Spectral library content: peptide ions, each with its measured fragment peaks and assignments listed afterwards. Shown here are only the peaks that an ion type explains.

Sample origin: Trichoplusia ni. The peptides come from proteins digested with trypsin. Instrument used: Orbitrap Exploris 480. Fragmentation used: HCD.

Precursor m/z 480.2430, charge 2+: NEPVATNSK
1. 129.102 (I=8.4) = y1-H2O
2. 147.112 (I=5.8) = y1
3. 169.133 (I=37.1) = internal PV-CO
4. 197.129 (I=14.6) = internal PV
5. 216.098 (I=81.3) = a2
6. 226.082 (I=26.0) = b2-H2O
7. 234.144 (I=10.6) = y2
8. 244.092 (I=26.1) = b2
9. 268.165 (I=11.9) = internal PVA
10. 313.152 (I=6.2) = a3
11. 341.145 (I=6.2) = b3
12. 348.188 (I=18.8) = y3
13. 358.700 (I=54.3) = y7 2+
14. 449.234 (I=29.5) = y4
15. 502.263 (I=11.6) = y5-H2O
16. 520.273 (I=76.7) = y5
17. 619.340 (I=50.6) = y6
18. 716.394 (I=100.0) = y7
Est. probability: 99%